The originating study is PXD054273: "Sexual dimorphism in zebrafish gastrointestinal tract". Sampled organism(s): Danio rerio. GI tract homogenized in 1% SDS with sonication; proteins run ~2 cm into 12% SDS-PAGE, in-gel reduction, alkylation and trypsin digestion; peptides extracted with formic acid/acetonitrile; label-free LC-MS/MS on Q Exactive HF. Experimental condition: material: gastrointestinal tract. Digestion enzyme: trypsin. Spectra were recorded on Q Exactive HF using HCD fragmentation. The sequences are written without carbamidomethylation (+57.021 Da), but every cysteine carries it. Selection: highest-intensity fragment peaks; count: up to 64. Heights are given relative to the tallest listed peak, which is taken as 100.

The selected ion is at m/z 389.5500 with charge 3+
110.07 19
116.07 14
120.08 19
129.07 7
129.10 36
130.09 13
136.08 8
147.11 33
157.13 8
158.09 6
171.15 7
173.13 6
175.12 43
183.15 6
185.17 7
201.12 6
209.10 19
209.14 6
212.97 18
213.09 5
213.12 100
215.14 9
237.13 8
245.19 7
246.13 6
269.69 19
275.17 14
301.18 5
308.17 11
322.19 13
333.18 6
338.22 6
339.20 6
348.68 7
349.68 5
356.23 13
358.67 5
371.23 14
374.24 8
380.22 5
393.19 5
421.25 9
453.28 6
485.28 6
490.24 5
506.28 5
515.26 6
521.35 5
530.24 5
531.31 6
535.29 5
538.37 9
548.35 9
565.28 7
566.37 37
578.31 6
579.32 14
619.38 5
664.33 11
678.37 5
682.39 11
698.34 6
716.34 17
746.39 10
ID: IAHVPM(ox)QVGAK
Posterior probability: 0.99
Mods: oxidation on M6 | Formula: C51H87N15O14S | Calculated mass: 1165.6278 Da | Precursor mass error: +0.3 ppm | Share of listed intensity explained: 27% | Backbone bonds with an ion: 6 of 10 | Protein: Meprin A, alpha (PABA peptide hydrolase), tandem duplicate 1 isoform X1 (mep1a.1, A0AC58I2X8) | Taxon: Danio rerio | Order taken from the database: I1-H3, P5-M6, G9-A10
Matched peaks:
110.07 19 H immonium
116.07 14 ?
120.08 19 ?
129.07 7 ?
129.10 36 y1-H2O
130.09 13 y1-NH3
136.08 8 ?
147.11 33 y1
157.13 8 a2
158.09 6 ?
171.15 7 ?
173.13 6 ?
175.12 43 ?
183.15 6 ?
185.17 7 ?
201.12 6 y2-NH3
209.10 19 ?
209.14 6 ?
212.97 18 ?
213.09 5 ?
213.12 100 ?
215.14 9 ?
237.13 8 ?
245.19 7 ?
246.13 6 ?
269.69 19 ?
275.17 14 y3
301.18 5 ?
308.17 11 ?
322.19 13 b3
333.18 6 b6++
338.22 6 ?
339.20 6 ?
348.68 7 ?
349.68 5 ?
356.23 13 y4-H2O
358.67 5 ?
371.23 14 ?
374.24 8 y4
380.22 5 ?
393.19 5 ?
421.25 9 b4
453.28 6 ?
485.28 6 y5-NH3
490.24 5 ?
506.28 5 ?
515.26 6 ?
521.35 5 ?
530.24 5 ?
531.31 6 ?
535.29 5 ?
538.37 9 ?
548.35 9 ?
565.28 7 ?
566.37 37 ?
578.31 6 ?
579.32 14 ?
619.38 5 ?
664.33 11 ?
678.37 5 ?
682.39 11 y7-CH4SO
698.34 6 ?
716.34 17 ?
746.39 10 y7